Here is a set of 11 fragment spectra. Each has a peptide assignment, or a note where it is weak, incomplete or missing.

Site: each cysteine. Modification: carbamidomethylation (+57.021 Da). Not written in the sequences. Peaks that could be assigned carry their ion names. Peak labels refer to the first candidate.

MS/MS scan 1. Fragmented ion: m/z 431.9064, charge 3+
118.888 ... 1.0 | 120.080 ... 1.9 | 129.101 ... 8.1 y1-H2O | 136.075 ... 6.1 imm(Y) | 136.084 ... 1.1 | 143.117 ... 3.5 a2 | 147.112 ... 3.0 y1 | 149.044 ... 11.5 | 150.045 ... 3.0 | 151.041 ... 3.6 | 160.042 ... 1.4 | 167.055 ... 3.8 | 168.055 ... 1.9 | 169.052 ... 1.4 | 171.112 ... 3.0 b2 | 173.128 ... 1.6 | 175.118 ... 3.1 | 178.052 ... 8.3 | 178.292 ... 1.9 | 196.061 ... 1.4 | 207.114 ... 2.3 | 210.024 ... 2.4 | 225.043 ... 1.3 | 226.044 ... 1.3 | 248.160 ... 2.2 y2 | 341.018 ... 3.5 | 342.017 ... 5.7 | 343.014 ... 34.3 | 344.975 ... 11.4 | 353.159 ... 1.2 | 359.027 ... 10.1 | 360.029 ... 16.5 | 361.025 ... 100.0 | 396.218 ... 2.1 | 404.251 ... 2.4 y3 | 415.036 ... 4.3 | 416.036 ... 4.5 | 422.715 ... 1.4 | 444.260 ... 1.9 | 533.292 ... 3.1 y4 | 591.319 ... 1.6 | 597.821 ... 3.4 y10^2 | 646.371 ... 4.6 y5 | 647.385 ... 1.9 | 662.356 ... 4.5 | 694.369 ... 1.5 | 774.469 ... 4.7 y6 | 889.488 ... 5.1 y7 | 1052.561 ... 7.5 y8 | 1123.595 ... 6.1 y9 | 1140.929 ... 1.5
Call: VAAYDKLEK[+27.9949]TK (90%)
Modifications: formylation on K9
Matched intensity: 19%
Bonds covered: 10 of 10
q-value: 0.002

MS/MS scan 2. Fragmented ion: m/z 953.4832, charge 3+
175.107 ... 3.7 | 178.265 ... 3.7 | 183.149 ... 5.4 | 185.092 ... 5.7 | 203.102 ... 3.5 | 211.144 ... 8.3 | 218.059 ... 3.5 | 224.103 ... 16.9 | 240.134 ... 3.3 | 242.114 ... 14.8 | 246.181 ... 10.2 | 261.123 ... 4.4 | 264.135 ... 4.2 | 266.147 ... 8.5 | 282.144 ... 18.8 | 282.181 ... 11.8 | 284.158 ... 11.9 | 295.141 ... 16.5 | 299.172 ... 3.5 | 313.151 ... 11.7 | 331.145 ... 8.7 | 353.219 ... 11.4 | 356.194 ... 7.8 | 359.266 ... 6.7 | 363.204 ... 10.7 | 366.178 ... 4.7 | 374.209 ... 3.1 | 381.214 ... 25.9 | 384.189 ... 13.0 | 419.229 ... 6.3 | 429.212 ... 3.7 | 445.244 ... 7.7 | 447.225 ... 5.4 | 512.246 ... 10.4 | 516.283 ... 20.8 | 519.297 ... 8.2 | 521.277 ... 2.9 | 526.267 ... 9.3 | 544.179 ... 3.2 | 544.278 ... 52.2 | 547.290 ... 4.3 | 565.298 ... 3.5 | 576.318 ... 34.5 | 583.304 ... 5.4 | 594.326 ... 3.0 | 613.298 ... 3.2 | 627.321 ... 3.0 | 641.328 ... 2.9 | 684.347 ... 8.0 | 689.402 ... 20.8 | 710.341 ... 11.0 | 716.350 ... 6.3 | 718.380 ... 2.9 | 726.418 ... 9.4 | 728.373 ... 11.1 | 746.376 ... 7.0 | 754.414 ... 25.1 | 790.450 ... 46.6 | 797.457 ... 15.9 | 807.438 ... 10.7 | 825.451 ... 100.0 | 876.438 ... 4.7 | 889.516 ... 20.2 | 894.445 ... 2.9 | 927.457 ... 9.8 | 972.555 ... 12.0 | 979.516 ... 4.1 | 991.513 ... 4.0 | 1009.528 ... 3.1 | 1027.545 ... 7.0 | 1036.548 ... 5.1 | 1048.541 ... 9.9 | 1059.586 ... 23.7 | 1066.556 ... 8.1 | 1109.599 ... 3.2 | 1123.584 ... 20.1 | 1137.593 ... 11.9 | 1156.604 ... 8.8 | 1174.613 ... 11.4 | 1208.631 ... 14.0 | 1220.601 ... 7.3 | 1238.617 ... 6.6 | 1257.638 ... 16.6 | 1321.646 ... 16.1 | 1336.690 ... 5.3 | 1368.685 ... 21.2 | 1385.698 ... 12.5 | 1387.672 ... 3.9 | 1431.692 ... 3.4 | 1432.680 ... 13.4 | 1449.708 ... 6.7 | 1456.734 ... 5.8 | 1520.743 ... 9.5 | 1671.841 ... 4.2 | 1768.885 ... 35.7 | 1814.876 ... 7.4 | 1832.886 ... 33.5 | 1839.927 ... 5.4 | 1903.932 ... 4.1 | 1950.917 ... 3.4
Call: not identified

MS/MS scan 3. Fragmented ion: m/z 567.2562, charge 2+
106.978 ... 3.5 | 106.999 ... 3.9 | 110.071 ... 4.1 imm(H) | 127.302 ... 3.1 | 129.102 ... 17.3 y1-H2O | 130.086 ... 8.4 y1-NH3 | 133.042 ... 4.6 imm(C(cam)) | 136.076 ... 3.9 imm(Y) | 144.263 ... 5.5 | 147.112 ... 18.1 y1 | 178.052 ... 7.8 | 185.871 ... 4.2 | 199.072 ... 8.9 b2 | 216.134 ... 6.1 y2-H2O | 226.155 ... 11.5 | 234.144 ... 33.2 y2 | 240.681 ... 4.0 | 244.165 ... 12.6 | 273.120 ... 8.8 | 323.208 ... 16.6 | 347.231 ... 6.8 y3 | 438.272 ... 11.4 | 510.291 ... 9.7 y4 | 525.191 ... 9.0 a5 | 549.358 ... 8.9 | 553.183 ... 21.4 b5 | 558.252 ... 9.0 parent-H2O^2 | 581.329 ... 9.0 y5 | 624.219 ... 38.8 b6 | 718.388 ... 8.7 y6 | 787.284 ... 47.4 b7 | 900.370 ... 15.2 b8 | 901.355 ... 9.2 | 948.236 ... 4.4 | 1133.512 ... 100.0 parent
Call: TD[-18.0106]GCHAYLSK (45%); T[-18.0106]DGCHAYLSK (45%)
Positional isomers that this scan does not fully resolve.

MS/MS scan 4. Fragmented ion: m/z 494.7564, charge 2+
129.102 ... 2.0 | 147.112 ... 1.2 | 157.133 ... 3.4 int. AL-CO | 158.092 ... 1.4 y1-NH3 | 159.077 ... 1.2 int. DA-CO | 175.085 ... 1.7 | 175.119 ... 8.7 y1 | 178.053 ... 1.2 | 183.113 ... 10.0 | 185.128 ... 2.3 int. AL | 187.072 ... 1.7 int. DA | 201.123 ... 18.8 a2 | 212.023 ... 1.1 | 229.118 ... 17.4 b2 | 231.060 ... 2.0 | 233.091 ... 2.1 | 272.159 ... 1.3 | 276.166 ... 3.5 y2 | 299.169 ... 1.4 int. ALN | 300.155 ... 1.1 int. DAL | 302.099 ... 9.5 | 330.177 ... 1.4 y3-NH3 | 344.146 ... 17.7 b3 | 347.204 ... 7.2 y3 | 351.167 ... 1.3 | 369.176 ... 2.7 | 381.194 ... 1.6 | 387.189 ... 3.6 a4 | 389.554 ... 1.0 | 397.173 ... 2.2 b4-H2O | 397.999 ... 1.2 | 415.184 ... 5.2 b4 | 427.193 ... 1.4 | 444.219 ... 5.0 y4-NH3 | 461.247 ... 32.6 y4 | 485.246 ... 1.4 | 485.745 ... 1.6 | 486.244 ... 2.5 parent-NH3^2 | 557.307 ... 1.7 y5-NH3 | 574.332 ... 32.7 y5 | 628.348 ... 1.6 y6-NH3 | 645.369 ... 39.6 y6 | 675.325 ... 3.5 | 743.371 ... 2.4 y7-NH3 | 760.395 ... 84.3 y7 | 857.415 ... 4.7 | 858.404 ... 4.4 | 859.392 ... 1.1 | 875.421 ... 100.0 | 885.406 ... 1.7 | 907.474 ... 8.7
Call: [+27.9949]-VTDALNATR (70%); VT[+27.9949]DALNATR (15%)
Positional isomers that this scan does not fully resolve.

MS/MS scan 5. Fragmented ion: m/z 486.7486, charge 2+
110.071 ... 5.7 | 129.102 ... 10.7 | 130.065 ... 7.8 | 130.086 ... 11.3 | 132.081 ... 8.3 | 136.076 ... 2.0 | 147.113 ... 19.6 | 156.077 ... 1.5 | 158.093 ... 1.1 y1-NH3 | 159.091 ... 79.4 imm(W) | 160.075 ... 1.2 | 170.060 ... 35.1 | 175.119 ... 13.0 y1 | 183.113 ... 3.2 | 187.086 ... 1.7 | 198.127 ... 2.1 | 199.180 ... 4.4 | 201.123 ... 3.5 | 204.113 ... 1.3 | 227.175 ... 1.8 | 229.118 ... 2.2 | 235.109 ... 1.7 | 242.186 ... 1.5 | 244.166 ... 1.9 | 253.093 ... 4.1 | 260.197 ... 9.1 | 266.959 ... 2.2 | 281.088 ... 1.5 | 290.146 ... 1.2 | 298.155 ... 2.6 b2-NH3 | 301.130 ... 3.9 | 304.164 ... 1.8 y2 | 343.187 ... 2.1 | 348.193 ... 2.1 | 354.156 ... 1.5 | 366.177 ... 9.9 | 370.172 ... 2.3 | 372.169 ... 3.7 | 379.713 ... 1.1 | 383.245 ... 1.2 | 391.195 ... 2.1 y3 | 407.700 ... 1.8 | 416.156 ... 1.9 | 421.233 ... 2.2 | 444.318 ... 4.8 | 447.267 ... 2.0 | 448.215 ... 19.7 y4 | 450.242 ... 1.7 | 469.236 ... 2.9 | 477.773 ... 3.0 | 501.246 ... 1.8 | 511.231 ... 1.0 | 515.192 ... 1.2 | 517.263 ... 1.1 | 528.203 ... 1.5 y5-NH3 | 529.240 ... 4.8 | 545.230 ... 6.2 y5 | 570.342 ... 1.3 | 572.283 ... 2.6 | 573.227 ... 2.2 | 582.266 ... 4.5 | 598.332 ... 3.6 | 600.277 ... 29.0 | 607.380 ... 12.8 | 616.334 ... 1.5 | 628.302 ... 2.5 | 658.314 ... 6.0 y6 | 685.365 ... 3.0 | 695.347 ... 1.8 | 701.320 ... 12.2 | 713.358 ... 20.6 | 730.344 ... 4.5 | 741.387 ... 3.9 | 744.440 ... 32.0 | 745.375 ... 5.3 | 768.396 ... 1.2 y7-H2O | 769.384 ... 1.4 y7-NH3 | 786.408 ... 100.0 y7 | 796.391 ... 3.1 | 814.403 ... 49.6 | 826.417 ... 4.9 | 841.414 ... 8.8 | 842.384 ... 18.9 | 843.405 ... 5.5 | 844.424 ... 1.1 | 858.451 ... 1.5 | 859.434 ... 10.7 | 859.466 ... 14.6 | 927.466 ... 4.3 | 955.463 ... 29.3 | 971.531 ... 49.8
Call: WKID[-18.0106]GSER (90%)
Modifications: dehydration on D4
Matched intensity: 30%
Bonds covered: 7 of 7
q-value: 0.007

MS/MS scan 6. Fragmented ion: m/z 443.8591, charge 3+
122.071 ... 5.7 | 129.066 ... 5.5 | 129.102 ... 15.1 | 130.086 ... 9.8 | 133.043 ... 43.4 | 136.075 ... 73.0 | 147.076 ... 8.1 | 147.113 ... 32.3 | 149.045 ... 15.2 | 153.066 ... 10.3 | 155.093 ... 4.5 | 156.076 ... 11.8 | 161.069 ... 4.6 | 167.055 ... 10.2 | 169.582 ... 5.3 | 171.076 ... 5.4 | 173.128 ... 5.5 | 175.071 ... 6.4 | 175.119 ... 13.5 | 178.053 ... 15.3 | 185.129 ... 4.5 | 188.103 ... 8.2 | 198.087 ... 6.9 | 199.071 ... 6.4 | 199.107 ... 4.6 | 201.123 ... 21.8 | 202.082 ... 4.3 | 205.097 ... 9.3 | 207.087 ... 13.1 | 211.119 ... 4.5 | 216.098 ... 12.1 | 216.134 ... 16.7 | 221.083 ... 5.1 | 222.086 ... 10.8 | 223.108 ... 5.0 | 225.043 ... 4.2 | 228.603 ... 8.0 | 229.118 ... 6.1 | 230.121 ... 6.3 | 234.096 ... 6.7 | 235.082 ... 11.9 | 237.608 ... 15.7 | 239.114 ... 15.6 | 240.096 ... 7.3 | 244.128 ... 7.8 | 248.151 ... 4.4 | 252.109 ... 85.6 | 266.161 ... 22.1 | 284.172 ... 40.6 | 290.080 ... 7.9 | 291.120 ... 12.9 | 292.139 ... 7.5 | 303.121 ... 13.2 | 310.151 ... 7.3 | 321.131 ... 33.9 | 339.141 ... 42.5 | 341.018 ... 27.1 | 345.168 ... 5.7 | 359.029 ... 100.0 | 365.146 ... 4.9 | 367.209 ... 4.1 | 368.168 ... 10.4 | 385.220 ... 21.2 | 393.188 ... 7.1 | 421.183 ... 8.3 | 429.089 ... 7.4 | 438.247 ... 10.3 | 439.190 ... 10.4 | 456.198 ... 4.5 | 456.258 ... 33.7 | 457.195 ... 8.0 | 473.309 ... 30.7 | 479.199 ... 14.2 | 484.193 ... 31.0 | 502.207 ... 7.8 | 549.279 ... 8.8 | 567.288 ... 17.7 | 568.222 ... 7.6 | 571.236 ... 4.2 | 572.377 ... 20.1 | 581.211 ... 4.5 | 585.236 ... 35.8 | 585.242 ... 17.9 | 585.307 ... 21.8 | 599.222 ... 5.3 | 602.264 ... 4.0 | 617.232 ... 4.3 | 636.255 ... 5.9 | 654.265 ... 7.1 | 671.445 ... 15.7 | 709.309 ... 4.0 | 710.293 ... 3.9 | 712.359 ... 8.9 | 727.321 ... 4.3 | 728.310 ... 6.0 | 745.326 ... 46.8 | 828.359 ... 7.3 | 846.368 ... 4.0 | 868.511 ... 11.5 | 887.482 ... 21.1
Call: unknown

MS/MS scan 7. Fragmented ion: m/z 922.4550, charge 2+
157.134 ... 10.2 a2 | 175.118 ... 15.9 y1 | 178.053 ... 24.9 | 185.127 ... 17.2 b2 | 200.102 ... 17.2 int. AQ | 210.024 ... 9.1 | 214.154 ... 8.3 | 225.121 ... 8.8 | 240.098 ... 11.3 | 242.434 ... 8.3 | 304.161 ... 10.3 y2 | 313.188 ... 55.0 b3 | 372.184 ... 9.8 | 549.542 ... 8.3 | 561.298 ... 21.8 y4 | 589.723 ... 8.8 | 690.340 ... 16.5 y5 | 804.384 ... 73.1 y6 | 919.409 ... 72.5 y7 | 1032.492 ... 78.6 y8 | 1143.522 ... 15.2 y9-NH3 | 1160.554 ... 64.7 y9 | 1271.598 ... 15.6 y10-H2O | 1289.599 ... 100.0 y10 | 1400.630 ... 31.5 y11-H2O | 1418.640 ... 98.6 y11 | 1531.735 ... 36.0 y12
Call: IAQLEEQLDNETK[+27.9949]ER (90%)
Modifications: formylation on K13
Matched intensity: 88%
Bonds covered: 12 of 14

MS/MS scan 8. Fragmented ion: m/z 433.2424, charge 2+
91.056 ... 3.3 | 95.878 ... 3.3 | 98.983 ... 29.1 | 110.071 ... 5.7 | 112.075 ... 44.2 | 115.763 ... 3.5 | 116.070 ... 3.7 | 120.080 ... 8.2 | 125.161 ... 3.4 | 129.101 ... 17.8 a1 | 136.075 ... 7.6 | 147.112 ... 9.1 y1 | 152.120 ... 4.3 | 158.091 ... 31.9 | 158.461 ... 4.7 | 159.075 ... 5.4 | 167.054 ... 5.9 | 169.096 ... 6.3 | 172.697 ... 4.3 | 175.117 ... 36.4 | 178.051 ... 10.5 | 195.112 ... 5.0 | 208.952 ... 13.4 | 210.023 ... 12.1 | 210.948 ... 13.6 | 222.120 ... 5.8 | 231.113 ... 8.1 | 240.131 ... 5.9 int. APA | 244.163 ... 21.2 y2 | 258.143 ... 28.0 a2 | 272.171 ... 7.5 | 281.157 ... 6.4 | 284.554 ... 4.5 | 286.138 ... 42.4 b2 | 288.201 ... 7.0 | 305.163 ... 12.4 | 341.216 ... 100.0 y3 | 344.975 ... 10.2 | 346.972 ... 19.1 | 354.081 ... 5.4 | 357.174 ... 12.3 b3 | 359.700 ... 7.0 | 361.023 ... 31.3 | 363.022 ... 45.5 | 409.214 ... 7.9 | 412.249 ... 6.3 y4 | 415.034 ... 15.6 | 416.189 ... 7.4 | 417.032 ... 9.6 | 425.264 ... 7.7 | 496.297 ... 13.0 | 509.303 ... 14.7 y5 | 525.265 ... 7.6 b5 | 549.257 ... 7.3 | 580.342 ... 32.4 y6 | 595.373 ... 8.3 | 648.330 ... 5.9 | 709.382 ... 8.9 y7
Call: K[+27.9949]EAPAPPK (90%)
Modifications: formylation on K1
Matched intensity: 37%
Bonds covered: 7 of 7
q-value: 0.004

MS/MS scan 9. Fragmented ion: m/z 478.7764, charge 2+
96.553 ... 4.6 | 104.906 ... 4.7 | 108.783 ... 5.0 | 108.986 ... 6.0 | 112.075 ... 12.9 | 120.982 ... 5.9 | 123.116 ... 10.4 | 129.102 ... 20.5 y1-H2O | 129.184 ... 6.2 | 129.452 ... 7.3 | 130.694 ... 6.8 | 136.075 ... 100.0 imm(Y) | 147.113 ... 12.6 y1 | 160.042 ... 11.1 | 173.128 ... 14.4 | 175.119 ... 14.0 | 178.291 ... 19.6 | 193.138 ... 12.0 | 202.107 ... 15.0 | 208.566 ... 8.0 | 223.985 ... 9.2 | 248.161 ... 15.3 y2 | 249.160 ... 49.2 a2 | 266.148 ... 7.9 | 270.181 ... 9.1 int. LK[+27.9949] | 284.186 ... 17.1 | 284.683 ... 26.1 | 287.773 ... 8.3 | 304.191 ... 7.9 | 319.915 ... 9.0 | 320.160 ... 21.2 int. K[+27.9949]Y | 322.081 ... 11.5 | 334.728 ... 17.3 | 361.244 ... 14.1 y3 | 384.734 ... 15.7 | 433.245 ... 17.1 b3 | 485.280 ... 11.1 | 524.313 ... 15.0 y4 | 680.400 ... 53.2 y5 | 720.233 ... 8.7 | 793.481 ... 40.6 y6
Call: YLK[+27.9949]YLTK (90%)
Modifications: formylation on K3
Matched intensity: 54%
Bonds covered: 6 of 6
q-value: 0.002

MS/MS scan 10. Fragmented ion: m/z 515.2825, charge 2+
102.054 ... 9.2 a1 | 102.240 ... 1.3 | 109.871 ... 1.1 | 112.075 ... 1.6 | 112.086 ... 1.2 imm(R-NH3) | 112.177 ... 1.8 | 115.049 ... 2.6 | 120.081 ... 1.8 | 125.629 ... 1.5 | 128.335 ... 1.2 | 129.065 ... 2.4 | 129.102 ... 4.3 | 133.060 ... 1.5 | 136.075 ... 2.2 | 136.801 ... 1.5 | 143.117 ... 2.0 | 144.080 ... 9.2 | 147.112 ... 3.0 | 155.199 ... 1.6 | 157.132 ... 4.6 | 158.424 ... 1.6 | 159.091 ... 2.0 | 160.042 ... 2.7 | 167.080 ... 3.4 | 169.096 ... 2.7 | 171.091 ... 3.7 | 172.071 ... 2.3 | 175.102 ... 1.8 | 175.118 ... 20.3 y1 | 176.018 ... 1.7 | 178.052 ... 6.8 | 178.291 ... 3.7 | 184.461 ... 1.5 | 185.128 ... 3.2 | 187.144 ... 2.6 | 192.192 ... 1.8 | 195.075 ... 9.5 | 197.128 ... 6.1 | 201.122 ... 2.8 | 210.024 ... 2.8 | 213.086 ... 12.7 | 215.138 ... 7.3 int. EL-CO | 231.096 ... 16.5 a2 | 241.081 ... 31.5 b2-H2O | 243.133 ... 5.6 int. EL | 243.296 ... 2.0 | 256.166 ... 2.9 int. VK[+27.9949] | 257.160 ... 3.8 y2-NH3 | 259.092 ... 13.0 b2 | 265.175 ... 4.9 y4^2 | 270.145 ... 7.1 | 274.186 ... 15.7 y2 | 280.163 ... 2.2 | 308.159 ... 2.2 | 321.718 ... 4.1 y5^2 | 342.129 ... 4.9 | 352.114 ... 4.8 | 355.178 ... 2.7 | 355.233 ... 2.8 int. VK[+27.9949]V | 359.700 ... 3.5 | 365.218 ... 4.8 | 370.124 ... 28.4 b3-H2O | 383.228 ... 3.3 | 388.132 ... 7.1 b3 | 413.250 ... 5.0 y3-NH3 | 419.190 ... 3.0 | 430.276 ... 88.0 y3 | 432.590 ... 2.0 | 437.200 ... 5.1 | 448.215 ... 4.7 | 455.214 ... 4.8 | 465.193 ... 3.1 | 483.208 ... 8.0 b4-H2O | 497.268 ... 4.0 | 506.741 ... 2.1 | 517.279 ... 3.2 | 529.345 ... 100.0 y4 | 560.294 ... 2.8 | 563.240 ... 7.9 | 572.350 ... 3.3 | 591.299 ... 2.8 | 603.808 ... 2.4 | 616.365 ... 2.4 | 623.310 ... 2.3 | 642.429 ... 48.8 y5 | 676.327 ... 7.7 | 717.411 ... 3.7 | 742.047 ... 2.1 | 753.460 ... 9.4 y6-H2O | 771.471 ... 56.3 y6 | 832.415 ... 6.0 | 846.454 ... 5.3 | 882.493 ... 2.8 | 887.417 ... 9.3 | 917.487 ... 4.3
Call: EEELVK[+27.9949]VR (90%)
Modifications: formylation on K6
Matched intensity: 66%
Bonds covered: 6 of 7
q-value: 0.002

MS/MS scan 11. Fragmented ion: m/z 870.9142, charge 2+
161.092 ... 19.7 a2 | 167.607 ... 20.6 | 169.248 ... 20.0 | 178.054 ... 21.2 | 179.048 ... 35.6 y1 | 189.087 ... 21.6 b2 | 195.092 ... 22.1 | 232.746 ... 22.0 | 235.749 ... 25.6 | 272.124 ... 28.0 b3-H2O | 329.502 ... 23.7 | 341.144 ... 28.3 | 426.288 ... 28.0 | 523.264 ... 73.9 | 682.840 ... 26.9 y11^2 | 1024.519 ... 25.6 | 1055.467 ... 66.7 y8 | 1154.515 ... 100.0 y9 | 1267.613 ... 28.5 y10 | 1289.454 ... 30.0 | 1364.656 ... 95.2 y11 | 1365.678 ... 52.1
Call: TSTSPIVKSFNRN[+0.9840]EC (50%); TSTSPIVKSFN[+0.9840]RNEC (35%)
Positional isomers that this scan does not fully resolve.

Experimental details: Origin (species): Homo sapiens. The digestion used trypsin. The spectra were recorded on Orbitrap Fusion Lumos. The peak lists were processed by MaxQuant, which moves fragments of known charge to their 1+ m/z.